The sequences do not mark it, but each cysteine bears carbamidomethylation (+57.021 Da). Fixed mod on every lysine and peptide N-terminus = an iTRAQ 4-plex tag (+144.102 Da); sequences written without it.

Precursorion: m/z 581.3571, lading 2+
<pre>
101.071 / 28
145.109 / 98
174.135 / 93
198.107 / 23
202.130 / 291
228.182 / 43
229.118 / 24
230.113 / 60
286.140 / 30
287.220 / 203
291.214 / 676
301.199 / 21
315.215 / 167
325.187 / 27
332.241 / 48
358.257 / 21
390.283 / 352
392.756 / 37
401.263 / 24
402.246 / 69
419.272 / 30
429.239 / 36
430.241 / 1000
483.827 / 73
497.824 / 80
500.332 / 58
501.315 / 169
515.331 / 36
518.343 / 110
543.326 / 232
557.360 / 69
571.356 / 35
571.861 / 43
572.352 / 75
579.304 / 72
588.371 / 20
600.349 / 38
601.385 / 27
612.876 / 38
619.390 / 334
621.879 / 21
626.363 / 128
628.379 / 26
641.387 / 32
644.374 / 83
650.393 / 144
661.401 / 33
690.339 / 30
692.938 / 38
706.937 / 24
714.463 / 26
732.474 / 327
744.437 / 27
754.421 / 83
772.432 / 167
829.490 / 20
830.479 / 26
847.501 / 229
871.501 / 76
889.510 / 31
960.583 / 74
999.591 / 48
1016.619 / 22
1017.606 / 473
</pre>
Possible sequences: {"GIDLTQVK": "99%"}
Formula: C46[13C]6H92N12[15N]2O15 | Theoretical neutral mass: 1160.7009 Da | Share of listed intensity explained: 76% | Backbone bonds with an ion: 7 of 7 | Organism: Mus musculus | Neutral mass: 1160.700 Da | Stretches of unproven order: none
Ions assigned: {"imm Q": 101.071, "intact tag": 145.109, "a1": 174.135, "b1": 202.130, "internal ID": 229.118, "internal TQ": 230.113, "a2": 287.220, "y1": 291.214, "b2": 315.215, "y2": 390.283, "a3": 402.246, "b3": 430.241, "y3-H2O": 500.332, "y3-NH3": 501.315, "a4": 515.331, "y3": 518.343, "b4": 543.326, "prec-H2O(2+)": 572.352, "y4-H2O": 601.385, "y4": 619.390, "b5-H2O": 626.363, "b5": 644.374, "y5-H2O": 714.463, "y5": 732.474, "a6": 744.437, "b6-H2O": 754.421, "b6": 772.432, "y6-H2O": 829.490, "y6-NH3": 830.479, "y6": 847.501, "b7": 871.501, "y7": 960.583}

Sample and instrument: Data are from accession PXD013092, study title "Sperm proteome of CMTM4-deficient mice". This one is from Mus musculus. Recorded for this sample: material: sperm; itraq mix: Cmtm4 knockout and wild type. The peptides result from digestion with trypsin. The mass spectrometer used for acquisition was Q Exactive.